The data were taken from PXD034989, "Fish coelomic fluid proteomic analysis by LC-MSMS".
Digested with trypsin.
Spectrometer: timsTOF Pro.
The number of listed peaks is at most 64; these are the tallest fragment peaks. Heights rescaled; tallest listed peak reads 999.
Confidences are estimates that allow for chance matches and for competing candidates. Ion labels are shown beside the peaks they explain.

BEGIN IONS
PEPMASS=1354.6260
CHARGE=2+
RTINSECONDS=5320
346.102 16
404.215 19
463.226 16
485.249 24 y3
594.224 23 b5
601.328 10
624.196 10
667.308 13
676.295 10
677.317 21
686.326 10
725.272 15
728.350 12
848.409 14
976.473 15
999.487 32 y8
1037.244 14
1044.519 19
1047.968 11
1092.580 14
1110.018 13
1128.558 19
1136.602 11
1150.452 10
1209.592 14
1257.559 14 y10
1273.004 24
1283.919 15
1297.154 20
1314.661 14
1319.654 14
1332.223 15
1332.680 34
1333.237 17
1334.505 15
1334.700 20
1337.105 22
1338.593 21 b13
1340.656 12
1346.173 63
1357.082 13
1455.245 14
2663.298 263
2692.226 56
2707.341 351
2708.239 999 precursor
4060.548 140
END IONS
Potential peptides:
1) VSMEM[+15.9949]EGGSSTILLEEAVTQDFYR [low]
2) VSM[+15.9949]EMEGGSSTILLEEAVTQDFYR [low]
Same sequence; the site is what is uncertain.
Precursor neutral mass: 2707.237 Da